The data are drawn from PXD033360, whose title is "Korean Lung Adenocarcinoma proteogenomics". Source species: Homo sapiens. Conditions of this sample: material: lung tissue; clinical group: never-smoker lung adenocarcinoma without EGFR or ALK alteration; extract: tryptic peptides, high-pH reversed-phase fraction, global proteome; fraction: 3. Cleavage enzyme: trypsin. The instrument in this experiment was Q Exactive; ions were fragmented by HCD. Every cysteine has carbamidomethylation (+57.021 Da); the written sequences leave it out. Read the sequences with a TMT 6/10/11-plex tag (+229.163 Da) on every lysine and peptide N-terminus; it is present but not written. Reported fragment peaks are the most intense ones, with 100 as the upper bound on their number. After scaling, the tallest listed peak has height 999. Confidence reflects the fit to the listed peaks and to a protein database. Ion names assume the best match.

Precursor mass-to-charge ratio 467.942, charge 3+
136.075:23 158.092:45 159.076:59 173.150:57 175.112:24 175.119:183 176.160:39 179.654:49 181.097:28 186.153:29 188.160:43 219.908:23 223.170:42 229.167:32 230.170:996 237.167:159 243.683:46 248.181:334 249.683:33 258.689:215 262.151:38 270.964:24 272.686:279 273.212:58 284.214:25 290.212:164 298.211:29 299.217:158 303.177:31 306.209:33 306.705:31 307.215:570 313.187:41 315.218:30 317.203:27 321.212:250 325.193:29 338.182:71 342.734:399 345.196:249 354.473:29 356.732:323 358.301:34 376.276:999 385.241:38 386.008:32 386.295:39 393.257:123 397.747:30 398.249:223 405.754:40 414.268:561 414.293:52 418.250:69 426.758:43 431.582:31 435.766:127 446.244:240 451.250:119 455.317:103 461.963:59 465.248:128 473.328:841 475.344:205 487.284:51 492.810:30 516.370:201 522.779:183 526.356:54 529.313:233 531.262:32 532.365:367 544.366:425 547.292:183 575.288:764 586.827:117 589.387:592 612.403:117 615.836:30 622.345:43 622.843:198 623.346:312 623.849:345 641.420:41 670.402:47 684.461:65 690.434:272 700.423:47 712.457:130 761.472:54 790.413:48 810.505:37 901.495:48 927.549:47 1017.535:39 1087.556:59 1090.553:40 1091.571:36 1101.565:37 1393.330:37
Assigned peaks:
  376.276 y1
  230.170 intact tag
  473.328 y2
  575.288 b3
  414.268 y5^2
  345.196 b1
  446.244 b2
  529.313 y7^2
  547.292 a3
  237.167 y2^2
  465.248 b6^2
  612.403 y3-NH3
  455.317 y2-H2O
  418.250 a2
  405.754 y5-NH3^2
  810.505 y5-NH3
  306.705 y3-NH3^2
  315.218 y3^2
  317.203 a1
Likeliest peptide: DTEPTRPK
Probability correct: 0.98
Formula: C55[13C]8H106N14[15N]2O19 | Matched intensity: 39% | Bond coverage: 6 of 7 | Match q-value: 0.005 | Protein: Collagen alpha-1(XII) chain (COL12A1, Q99715) | Position in protein: 1512-1519 | Taxon: Homo sapiens | Order not shown by the fragments: P4-T5